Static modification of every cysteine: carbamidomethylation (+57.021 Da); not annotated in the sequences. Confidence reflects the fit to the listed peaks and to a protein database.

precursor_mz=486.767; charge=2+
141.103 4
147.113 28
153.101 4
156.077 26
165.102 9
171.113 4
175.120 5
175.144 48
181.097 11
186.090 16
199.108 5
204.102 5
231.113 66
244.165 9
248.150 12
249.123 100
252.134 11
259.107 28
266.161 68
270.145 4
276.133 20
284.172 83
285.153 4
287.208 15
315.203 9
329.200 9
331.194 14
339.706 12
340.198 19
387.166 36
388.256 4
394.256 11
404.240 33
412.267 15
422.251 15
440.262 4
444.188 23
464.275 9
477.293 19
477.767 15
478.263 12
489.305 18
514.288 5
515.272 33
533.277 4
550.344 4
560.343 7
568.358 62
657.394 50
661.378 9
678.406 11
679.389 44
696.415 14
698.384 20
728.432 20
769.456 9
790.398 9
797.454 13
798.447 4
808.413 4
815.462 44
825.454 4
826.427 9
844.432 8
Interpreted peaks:
147.11 → y1 +K
284.17 → y2 +H
412.27 → y3 +K
568.36 → y5 +GV
696.42 → y6 +Q
826.43 → b7
266.16 → y2-18
394.26 → y3-18
679.39 → y6-17
340.20 → y6-17(2+)
259.11 → b2-18
387.17 → b3-18
444.19 → b4-18
808.41 → b7-18
249.12 → a2
477.77 → parent-18(2+)
276.13 → internal FQ
422.25 → internal GVKH
Leading candidate: EFQGVKHK
How sure: secure, 99%
Mods: none | Monoisotopic mass: 971.5189 Da | Backbone bonds with an ion: 5 of 7 | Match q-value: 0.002 | Organism: Equus caballus | Specificity: one end was not made by the enzyme

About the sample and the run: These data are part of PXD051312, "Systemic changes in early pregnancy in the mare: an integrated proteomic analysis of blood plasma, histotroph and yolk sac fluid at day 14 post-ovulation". This sample is of Equus caballus origin. The protein sample was treated with trypsin for digestion. Precursors were fragmented using HCD.